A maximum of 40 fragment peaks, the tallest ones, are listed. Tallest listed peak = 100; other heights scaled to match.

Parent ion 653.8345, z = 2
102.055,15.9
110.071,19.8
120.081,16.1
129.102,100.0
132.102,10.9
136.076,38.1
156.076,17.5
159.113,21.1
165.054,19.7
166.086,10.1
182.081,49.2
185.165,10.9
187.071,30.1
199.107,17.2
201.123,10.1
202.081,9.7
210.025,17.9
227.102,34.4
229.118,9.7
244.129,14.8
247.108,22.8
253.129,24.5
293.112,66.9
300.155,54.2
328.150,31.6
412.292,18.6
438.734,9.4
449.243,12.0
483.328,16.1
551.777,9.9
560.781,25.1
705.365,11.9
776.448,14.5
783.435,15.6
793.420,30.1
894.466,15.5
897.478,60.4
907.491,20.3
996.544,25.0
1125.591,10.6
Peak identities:
mz,ion
182.08,y1
412.29,b4
483.33,b5
783.44,b8
897.48,b9
449.24,b9++
996.54,b10
1125.59,b11
293.11,y2-H2O
102.06,imm. E
136.08,imm. Y
Assignment: KAIVAGDQNVEY
Chance of being right: 0.99
Other contenders: none in contention
Elemental formula: C57H91N15O20 | Precursor error: -1.6 ppm | Backbone bonds with an ion: 6 of 11 | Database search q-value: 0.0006 | From protein: Four and a half LIM domains protein 1 (FHL1, Q13642) | Position in protein: 106-117 | Taxon: Homo sapiens | Stretches of unproven order: K1-V4, G6-Q8

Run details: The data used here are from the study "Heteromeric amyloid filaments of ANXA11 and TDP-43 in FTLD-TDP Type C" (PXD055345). Taxon: Homo sapiens. Recorded for this sample: material: prefrontal cortex, sarkosyl-insoluble filament extract; clinical group: FTLD-TDP type C; extract: sarkosyl-insoluble, chymotrypsin digest; fraction: 1. The proteins were cleaved with chymotrypsin. Fragmentation: HCD; instrument: Q Exactive Plus.